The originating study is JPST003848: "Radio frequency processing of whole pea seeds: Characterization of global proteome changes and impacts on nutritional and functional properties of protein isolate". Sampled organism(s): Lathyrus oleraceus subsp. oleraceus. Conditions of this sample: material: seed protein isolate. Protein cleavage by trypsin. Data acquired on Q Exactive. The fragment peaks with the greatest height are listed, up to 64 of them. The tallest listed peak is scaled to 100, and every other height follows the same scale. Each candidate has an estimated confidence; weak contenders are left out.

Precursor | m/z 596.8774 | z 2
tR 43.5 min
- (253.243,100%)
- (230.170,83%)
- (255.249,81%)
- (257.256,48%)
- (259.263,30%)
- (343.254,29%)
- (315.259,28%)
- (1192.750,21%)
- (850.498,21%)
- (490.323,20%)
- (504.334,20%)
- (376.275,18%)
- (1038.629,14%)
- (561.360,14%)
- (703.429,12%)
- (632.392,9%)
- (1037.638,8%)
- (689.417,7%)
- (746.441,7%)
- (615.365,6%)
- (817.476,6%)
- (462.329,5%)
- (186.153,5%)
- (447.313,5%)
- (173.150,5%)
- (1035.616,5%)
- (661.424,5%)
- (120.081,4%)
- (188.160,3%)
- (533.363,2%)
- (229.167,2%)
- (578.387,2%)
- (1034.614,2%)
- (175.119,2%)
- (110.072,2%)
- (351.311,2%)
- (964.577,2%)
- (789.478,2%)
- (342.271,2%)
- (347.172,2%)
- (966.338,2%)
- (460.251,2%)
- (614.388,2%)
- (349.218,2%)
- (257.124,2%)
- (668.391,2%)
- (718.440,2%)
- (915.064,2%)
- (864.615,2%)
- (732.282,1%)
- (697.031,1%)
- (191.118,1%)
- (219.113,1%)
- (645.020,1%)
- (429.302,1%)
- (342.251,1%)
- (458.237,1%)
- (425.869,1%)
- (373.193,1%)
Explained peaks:
y1: 376.275
y2: 447.313
y3: 504.334
y4: 632.392
y5: 703.429
y6: 850.498
b1: 343.254
b2: 490.323
b3: 561.360
b4: 689.417
b5: 746.441
b6: 817.476
y2-H2O: 429.302
y4-NH3: 615.365
a1: 315.259
a2: 462.329
a3: 533.363
a4: 661.424
a5: 718.440
a6: 789.478
p: 1192.750
internal-AQG: 257.124
internal-FAQ: 347.172
Imm-F: 120.081
cleaved tag: 230.170
Rank 1: (+229.16)-IFAQGAK(+229.16) - 0.99
Mods: a TMT 6/10/11-plex tag on the N-terminus and a TMT 6/10/11-plex tag on K7 | Chemical formula: C50[13C]8H95N11[15N]2O13 | Theoretical neutral mass: 1191.7381 Da | Error: +1.8 ppm | Share of listed intensity explained: 50% | Source protein: 2,3-bisphosphoglycerate-independent phosphoglycerate mutase (KIW84_033850, A0A9D5B3P8) | Residues: 93-99 | Observed mass: 1191.740 Da